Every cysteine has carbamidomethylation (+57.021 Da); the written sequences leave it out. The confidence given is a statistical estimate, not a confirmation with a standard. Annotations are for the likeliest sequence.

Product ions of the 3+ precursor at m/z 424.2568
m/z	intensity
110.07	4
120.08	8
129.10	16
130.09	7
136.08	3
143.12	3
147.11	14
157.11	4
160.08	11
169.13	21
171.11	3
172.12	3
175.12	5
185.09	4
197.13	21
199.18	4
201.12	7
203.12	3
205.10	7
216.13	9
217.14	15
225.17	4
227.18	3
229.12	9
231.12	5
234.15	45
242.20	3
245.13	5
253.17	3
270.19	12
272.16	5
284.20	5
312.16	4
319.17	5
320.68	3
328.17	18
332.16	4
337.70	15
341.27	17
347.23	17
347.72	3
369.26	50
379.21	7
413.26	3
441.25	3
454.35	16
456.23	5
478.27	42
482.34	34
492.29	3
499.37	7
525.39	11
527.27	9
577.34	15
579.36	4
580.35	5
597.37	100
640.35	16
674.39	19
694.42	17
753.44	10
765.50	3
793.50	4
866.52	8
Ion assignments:
147.11 → y1
234.15 → y2
347.23 → y3
478.27 → y4
577.34 → y5
674.39 → y6
337.70 → y6 2+
270.19 → b2
369.26 → b3
482.34 → b4
597.37 → b5
694.42 → b6
347.72 → b6 2+
793.50 → b7
129.10 → y1-H2O
130.09 → y1-NH3
216.13 → y2-H2O
253.17 → b2-NH3
579.36 → b5-H2O
580.35 → b5-NH3
242.20 → a2
341.27 → a3
454.35 → a4
765.50 → a7
169.13 → int PV-CO
197.13 → int PV
201.12 → int IS
203.12 → int VM-CO
217.14 → int MI-CO
229.12 → int LD
231.12 → int VM
245.13 → int MI
312.16 → int DPV
328.17 → int PVM
332.16 → int MIS
441.25 → int PVMI
Best hit: RIVLDPVMISK
Conf.: firm, 99%
Elemental formula: C57H103N15O15S; Monoisotopic mass: 1269.7479 Da; Intensity explained: 78%; Backbone bonds with an ion: 9 of 10; Order taken from the database: R1-I2
Probably co-isolated: MTGILILAHGSR (3+, m/z 423.58): y1 175.12, y3 319.17, y4 456.23, y5 527.27, y6 640.35, y7 753.44, y8 866.52

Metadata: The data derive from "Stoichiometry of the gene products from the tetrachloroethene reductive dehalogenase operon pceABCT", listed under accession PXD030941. The analysed material came from Dehalobacter restrictus. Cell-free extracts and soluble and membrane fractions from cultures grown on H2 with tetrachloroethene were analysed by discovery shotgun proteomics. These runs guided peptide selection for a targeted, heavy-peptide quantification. The protein sample was treated with trypsin for digestion. The measurements used Orbitrap Exploris 480 as the mass spectrometer and HCD for fragmentation.